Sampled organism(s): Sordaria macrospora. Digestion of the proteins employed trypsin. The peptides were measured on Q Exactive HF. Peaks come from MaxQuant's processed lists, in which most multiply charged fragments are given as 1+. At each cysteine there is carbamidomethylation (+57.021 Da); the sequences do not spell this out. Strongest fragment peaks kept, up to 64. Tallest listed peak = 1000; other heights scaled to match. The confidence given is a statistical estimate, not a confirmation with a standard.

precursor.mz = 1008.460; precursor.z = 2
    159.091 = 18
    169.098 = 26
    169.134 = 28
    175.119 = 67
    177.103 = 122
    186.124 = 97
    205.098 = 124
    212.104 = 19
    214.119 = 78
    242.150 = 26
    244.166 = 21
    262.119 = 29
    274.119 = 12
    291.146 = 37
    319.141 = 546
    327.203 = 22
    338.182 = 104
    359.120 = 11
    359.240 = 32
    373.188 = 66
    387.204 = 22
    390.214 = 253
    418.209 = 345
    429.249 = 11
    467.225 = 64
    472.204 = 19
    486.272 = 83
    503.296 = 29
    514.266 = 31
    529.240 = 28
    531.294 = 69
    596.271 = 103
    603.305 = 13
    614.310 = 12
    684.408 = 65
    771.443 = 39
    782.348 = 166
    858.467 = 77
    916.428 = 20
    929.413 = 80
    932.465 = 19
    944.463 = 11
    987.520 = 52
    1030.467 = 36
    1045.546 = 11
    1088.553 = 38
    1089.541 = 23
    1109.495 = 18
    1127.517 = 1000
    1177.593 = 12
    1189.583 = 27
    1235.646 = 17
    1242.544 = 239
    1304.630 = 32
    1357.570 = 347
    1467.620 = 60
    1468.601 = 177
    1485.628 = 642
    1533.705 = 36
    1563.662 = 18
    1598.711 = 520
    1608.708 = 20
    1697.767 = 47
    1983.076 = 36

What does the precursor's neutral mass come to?
First m/z − 1.00728, then × 2: 2014.905 Da.

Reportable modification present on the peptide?
No.

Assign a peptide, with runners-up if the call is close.
- GFNVIQDDPTFWEEYR [0.99]

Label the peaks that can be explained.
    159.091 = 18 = immonium W
    169.098 = 26 = unknown
    169.134 = 28 = unknown
    175.119 = 67 = y1+
    177.103 = 122 = a2+
    186.124 = 97 = int NV-CO
    205.098 = 124 = b2+
    212.104 = 19 = unknown
    214.119 = 78 = int NV
    242.150 = 26 = int IQ
    244.166 = 21 = unknown
    262.119 = 29 = int FN
    274.119 = 12 = unknown
    291.146 = 37 = a3+
    319.141 = 546 = b3+
    327.203 = 22 = int NVI
    338.182 = 104 = y2+
    359.120 = 11 = int QDD
    359.240 = 32 = unknown
    373.188 = 66 = unknown
    387.204 = 22 = unknown
    390.214 = 253 = a4+
    418.209 = 345 = b4+
    429.249 = 11 = unknown
    467.225 = 64 = y3+
    472.204 = 19 = int IQDD
    486.272 = 83 = unknown
    503.296 = 29 = a5+
    514.266 = 31 = b5-NH3+
    529.240 = 28 = unknown
    531.294 = 69 = b5+
    596.271 = 103 = y4+
    603.305 = 13 = unknown
    614.310 = 12 = unknown
    684.408 = 65 = unknown
    771.443 = 39 = unknown
    782.348 = 166 = y5+
    858.467 = 77 = unknown
    916.428 = 20 = unknown
    929.413 = 80 = y6+
    932.465 = 19 = unknown
    944.463 = 11 = unknown
    987.520 = 52 = unknown
    1030.467 = 36 = y7+
    1045.546 = 11 = unknown
    1088.553 = 38 = unknown
    1089.541 = 23 = unknown
    1109.495 = 18 = unknown
    1127.517 = 1000 = y8+
    1177.593 = 12 = unknown
    1189.583 = 27 = unknown
    1235.646 = 17 = unknown
    1242.544 = 239 = y9+
    1304.630 = 32 = unknown
    1357.570 = 347 = y10+
    1467.620 = 60 = y11-H2O+
    1468.601 = 177 = y11-NH3+
    1485.628 = 642 = y11+
    1533.705 = 36 = unknown
    1563.662 = 18 = unknown
    1598.711 = 520 = y12+
    1608.708 = 20 = unknown
    1697.767 = 47 = unknown
    1983.076 = 36 = unknown